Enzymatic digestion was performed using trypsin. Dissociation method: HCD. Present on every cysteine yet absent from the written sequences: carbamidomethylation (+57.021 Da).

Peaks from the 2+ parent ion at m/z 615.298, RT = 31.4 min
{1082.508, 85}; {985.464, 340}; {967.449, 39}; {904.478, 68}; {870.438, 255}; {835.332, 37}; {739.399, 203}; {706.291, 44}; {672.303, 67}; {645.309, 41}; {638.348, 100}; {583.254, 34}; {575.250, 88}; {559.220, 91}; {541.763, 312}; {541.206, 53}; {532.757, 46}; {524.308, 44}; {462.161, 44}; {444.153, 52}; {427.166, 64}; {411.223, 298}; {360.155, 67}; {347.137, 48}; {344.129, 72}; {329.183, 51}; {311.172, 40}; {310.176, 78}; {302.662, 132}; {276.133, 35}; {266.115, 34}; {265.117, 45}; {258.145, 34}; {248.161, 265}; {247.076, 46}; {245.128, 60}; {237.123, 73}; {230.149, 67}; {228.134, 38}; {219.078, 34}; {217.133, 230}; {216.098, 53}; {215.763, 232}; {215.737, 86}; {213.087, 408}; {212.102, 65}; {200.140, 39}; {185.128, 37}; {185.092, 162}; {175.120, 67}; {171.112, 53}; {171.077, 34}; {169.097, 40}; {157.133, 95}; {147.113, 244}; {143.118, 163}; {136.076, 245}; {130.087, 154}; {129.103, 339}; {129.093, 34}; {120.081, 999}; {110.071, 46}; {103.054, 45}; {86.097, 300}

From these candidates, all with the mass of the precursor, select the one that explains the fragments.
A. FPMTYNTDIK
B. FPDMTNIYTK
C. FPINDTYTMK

B
The b and y ions that match come to 5 for A, 12 for B and 5 for C.

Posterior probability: 0.99
Labelled peaks: immonium F (120.08) | internal PD (213.09) | y8 (985.46) | y1-H2O (129.10) | y9++ (541.76) | immonium L/I (86.10) | y3 (411.22) | y2 (248.16) | y7 (870.44) | immonium Y (136.08) | y1 (147.11) | a2 (217.13) | y6 (739.40) | internal PD-CO (185.09) | y1-NH3 (130.09) | y5 (638.35) | internal PDMTN (559.22) | internal YT-CO (237.12) | internal PDM (344.13) | y2-H2O (230.15) | b3 (360.16) | internal PDMTNI (672.30) | b2 (245.13) | internal TN (216.10) | internal TNI (329.18) | internal MTN (347.14) | y9-H2O++ (532.76) | internal DM (247.08) | internal YT (265.12) | y4 (524.31) | b6 (706.29) | internal TNI-H2O (311.17) | y8-H2O (967.45) | internal NI-CO (200.14) | internal NI (228.13) | internal DM-CO (219.08)